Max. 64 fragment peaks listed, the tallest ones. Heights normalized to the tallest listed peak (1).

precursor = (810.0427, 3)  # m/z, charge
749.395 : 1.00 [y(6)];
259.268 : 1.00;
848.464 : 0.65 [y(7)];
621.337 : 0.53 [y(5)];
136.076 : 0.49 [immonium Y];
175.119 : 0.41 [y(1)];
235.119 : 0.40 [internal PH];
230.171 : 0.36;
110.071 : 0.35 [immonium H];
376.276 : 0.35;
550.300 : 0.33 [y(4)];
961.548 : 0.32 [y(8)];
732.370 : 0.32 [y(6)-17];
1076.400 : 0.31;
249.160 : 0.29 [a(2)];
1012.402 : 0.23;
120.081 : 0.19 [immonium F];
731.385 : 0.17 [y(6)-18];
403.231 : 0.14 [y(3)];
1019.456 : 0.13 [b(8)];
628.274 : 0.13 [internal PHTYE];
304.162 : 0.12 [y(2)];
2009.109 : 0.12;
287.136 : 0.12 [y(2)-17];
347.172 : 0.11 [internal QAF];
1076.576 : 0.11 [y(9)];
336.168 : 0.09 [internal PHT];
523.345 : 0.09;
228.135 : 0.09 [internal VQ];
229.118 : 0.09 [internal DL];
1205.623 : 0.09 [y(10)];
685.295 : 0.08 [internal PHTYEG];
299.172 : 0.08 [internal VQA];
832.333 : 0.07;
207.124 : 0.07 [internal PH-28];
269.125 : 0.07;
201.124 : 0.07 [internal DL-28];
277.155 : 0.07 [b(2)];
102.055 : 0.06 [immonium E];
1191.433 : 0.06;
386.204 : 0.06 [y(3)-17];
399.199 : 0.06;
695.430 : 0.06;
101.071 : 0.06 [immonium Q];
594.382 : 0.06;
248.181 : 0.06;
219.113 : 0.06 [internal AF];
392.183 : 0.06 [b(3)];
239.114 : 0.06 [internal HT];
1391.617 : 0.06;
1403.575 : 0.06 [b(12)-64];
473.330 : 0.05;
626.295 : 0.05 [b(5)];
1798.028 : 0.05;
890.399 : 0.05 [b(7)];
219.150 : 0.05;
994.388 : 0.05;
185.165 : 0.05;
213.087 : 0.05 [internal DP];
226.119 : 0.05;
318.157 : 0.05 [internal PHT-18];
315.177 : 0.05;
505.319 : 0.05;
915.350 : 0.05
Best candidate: IYDPHTYEGM[+15.9949]EDLVQAFVER, 99%
Mass error: +0.4 ppm; Backbone bonds with an ion: 15 of 19; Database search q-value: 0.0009; Source protein: Phosphate acetyltransferase (pta, P39646); Position in protein: 69-88; Stretches of unproven order: I1-Y2, P4-H5, T6-Y7, G9-M10

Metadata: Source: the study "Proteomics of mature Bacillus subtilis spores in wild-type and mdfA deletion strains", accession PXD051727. The sample was sourced from Bacillus subtilis PY79. Experimental condition: strain: PY79; material: mature spores; extract: high pH reversed-phase peptide fraction; fraction: 2. Digestion of the proteins employed trypsin. Data acquired on Orbitrap Fusion.